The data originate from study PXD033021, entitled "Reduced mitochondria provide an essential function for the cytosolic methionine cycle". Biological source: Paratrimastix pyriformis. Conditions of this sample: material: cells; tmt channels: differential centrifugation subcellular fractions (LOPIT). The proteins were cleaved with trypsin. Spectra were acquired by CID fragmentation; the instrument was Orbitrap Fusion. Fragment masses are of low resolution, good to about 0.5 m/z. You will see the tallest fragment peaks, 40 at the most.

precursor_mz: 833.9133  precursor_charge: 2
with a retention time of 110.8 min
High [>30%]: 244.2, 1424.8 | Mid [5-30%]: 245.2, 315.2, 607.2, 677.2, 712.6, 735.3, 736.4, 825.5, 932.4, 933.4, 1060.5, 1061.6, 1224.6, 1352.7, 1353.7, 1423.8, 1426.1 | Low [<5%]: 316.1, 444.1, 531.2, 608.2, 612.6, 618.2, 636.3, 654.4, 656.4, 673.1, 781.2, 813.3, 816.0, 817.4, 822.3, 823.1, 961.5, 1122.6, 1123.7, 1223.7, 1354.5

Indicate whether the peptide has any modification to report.
Yes, it carries a TMT 6/10/11-plex tag on the N-terminus.

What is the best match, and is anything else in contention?
(+229.16)-AYGDVPEVYEAPQ
Conf.: 0.99

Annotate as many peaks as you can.
244.2 y2; 315.2 y3; 607.2 y5; 932.4 y8; 735.3 b5; 961.5 b7; 1060.5 b8; 1223.7 b9; 1352.7 b10; 1423.8 b11; 817.4 y7-18; 618.2 b4-18; 933.4 a7

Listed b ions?
b5, b7, b8, b9, b10 and b11.

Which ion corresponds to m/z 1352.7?
The ion b10 gives the peak at m/z 1352.7; it corresponds to the first 10 residues (AYGDVPEVYE), charge 1+.

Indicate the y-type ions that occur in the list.
y2, y3, y5 and y8.

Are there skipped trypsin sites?
Zero.